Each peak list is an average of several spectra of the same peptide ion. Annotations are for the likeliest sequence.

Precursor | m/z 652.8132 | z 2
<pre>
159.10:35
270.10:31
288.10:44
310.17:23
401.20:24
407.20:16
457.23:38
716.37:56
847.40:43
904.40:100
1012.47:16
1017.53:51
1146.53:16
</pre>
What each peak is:
y2	310.17
y3	457.23
y6	716.37
y7	847.40
y8	904.40
y9	1017.53
y10	1146.53
b2	159.10
b3	288.10
b4	401.20
b3-18	270.10
Peptide call: ASELGMTSAFYK
Confidence: 0.99
Not ruled out: none in contention
PTMs: none
Molecular formula: C58H89N13O19S
Explained intensity: 93%
Order not shown by the fragments: A1-S2, T7-A9, Y11-K12

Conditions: The biological material was derived from Rattus norvegicus. The experiment used CID for fragmentation. Fragment m/z values are accurate only to about 0.5.